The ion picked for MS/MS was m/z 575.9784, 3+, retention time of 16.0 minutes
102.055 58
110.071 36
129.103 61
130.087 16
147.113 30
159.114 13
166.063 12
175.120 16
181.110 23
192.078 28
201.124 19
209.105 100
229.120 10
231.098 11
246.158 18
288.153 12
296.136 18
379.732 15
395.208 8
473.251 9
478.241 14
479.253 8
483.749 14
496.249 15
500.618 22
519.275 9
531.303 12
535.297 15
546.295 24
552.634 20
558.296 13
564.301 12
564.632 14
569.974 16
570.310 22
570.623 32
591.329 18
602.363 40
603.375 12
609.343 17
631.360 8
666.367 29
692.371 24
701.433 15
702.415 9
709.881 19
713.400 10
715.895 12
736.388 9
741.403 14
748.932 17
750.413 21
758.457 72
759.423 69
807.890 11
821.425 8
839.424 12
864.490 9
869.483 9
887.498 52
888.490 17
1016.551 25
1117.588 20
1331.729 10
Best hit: AHSVTLTEEGVARVEK
Confidence: high
Alternative assignments: nothing close
Elemental formula: C73H124N22O26; Theoretical neutral mass: 1724.9057 Da; Bonds covered: 11 of 15; Protein match: Protein translocase subunit SecA (secA, A0A1M6BYY3); Location: 256-271; Neutral mass: 1724.913 Da; Order not shown by the fragments: A1-H2, A12-E15
Fragment matches: 102.055 imm(E) | 110.071 imm(H) | 129.103 y1-H2O | 130.087 y1-NH3 | 147.113 y1 | 181.110 a2 | 201.124 int. VT | 209.105 b2 | 229.120 int. VE | 231.098 int. TE | 296.136 b3 | 379.732 y7^2 | 395.208 b4 | 478.241 b5-H2O | 496.249 b5 | 569.974 precursor-H2O^3 | 570.310 precursor-NH3^3 | 591.329 b6-H2O | 602.363 y5 | 609.343 b6 | 666.367 y12^2 | 692.371 b7-H2O | 701.433 y6 | 715.895 y13^2 | 750.413 y14-H2O^2 | 758.457 y7 | 759.423 y14^2 | 821.425 b8-H2O | 839.424 b8 | 869.483 y8-H2O | 887.498 y8 | 1016.551 y9 | 1117.588 y10 | 1331.729 y12

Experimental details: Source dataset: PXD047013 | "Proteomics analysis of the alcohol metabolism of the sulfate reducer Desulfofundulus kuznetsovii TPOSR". Sample: Desulfofundulus sp. TPOSR. Experimental condition: strain: TPOSR (DSM 110707); genome: GCF_011393055.1; material: cells; treatment: lactate (20 mM) as electron donor; time: mid-exponential phase. Digest: trypsin. MS2 spectra: HCD, acquired on Orbitrap Exploris 480.